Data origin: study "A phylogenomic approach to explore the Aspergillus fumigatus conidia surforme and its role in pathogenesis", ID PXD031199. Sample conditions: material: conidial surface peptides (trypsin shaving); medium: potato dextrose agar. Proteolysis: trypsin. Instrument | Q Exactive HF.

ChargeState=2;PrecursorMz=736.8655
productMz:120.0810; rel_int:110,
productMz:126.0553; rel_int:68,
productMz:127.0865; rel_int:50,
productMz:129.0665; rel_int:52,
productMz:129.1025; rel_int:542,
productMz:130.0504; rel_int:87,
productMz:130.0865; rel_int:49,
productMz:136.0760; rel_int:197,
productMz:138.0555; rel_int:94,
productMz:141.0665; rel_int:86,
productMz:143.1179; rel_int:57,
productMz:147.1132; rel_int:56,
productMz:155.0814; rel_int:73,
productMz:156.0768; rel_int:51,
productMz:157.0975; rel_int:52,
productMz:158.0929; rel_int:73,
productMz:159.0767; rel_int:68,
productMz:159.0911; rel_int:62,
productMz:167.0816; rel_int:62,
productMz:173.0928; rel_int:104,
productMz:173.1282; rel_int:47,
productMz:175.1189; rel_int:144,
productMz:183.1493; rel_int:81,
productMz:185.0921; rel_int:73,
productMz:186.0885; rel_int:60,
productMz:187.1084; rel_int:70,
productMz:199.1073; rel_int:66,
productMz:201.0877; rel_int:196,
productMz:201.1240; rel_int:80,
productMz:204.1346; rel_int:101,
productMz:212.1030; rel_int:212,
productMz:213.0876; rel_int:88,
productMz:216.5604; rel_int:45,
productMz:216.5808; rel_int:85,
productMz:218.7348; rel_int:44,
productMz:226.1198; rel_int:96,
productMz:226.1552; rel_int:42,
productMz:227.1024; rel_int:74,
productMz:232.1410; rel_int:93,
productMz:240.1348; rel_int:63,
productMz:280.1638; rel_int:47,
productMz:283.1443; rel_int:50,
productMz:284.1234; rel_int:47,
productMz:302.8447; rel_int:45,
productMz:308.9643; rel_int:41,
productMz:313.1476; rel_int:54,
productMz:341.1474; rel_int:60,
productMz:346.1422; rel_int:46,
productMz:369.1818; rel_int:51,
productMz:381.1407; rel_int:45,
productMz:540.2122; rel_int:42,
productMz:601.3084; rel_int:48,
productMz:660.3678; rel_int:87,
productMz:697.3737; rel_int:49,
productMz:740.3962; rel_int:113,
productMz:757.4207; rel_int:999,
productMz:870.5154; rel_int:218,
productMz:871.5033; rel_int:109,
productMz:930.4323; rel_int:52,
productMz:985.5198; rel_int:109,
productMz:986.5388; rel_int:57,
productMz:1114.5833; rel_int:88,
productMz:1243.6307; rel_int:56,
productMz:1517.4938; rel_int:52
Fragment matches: 175.1189 = y1 +R, 660.3678 = y6, 757.4207 = y7 +P, 870.5154 = y8 +L, 985.5198 = y9 +D, 1114.5833 = y10 +E, 1243.6307 = y11 +E, 159.0767 = b2 +GT, 158.0929 = y1-NH3, 740.3962 = y7-NH3, 141.0665 = b2-H2O, 212.1030 = b3-H2O, 341.1474 = b4-H2O
Peptide call: GTAEEDLPPSLSTR (0.99)
Molecular formula: C61H101N17O25; Calculated monoisotopic mass: 1471.7155 Da; Error: +0.7 ppm; Termini: one end was not made by the enzyme; Order not fixed by the main ion series: G1-T2, P9-T13